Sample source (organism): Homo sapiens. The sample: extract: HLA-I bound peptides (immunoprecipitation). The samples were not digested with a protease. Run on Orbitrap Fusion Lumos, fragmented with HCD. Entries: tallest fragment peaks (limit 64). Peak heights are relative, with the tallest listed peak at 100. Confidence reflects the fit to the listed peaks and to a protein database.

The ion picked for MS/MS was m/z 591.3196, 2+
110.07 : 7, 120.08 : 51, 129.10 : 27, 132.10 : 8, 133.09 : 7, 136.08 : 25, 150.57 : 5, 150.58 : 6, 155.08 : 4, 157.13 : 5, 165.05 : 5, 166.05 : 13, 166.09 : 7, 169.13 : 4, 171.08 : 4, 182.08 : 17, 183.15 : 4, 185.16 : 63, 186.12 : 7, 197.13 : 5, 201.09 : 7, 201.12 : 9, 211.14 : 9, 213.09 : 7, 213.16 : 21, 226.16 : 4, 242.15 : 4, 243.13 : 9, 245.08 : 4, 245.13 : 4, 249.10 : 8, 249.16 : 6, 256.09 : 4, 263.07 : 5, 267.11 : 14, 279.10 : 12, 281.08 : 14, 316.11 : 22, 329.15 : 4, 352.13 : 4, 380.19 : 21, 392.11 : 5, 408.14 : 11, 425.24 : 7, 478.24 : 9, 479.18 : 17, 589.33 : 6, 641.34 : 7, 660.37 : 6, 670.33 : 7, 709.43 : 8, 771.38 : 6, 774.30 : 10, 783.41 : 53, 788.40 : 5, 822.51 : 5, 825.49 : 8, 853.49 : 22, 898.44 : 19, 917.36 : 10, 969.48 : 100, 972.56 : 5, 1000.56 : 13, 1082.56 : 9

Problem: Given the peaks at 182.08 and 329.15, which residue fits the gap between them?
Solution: Measured gap 147.07 versus residue mass 147.07: a match to phenylalanine (F).

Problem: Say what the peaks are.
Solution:
y1	182.08
y2	329.15
y5	670.33
y6	783.41
y7	898.44
y8	969.48
y9	1082.56
b2	213.16
b8	853.49
b9	1000.56
a2	185.16
a8	825.49
a9	972.56
F immonium	120.08
Y immonium	136.08

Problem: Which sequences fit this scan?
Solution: VIADLRNAFY
Posterior probability: 0.99

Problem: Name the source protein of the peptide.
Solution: Glucose-6-phosphatase catalytic subunit 1 (G6PC1, P35575), residues 35 to 44.